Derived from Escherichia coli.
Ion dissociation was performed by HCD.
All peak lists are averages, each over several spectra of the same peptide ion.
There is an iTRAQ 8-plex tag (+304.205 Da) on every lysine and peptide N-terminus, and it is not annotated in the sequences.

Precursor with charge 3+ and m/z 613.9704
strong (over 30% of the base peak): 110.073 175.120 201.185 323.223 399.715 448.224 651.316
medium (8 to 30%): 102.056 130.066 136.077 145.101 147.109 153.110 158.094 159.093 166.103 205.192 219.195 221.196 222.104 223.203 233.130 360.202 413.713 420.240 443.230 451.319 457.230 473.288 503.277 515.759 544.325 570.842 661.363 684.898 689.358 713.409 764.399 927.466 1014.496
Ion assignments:
110.073: immonium H
136.077: immonium Y
158.094: y1-NH3
159.093: immonium W
175.120: y1
413.713: b4(2+)
448.224: b5-H2O(2+)
457.230: b5(2+)
503.277: b2
651.316: y5
661.363: a3
689.358: b3
764.399: y6
927.466: y7
1014.496: y8
Potential peptides:
1. Q(pyro)SWHSYIPYTDR 99%
Matched intensity: 49% | Protein's organism: Escherichia coli | Order not shown by the fragments: Q1-S2, P8-D11